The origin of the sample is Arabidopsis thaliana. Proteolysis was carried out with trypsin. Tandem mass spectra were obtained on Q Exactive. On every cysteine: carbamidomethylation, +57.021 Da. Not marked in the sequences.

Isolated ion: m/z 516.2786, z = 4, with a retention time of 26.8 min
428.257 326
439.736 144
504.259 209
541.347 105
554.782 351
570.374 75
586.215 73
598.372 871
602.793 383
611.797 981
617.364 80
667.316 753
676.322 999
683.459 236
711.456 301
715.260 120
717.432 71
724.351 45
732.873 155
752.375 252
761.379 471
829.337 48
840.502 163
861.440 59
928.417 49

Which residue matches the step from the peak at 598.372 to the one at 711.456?
A residue mass of 113.084, that of leucine or isoleucine (L/I), matches the observed gap of 113.084.

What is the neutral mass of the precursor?
2061.085 Da. Working: subtract the proton mass 1.00728 from the m/z, then multiply by 4.

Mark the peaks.
y7 2+ at 439.736; y8 2+ at 504.259; y9 2+ at 554.782; y10 2+ at 611.797; y11 2+ at 676.322; y12 2+ at 732.873; y13 2+ at 761.379; y15 2+ at 861.440; b5 at 541.347; b6 at 598.372; b7 at 711.456; b8 at 840.502; y10-H2O 2+ at 602.793; y11-H2O 2+ at 667.316; y12-NH3 2+ at 724.351; y13-H2O 2+ at 752.375; a6 at 570.374; a7 at 683.459

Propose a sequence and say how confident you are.
#1 RLASIGLENTEANRQAYR (99%)